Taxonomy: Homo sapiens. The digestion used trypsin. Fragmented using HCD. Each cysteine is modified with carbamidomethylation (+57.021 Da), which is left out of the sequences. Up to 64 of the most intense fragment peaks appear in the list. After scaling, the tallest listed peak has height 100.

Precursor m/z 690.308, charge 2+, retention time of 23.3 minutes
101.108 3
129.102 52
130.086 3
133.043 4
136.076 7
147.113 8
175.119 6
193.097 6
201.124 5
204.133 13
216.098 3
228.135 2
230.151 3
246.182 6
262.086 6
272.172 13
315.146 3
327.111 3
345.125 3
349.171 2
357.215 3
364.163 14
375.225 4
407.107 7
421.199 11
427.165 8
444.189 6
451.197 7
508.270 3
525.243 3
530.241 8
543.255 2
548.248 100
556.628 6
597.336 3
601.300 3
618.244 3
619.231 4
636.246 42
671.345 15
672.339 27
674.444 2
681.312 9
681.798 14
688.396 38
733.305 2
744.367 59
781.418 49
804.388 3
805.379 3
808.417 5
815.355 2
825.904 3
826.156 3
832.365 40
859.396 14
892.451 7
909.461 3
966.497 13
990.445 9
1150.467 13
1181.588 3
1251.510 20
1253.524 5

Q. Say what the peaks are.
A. y1 +K 147.113; y2 +G 204.133; y3 +C 364.163; y4 +S 451.197; y5 +P 548.248; y7 +PV 744.367; y8 +D 859.396; y9 +M 990.445; y10 +C 1150.467; y11 +T 1251.510; b2 +KT 230.151; b5 +CMD 636.246; b6 +P 733.305; b7 +V 832.365; y1-H2O 129.102; y1-NH3 130.086; y5-H2O 530.241; y8-H2O²⁺ 421.199; b5-H2O 618.244; a1 101.108; precursor-NH3²⁺ 681.798; int(TC) 262.086; int(PSC-H2O) 327.111; int(PSC) 345.125; int(CMD) 407.107; int(VPSC) 444.189; immonium C(cam) 133.043

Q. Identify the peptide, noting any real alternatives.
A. KTCMDPVPSCGK (very strong, 99%)

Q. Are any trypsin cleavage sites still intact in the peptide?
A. 1 missed: after K1.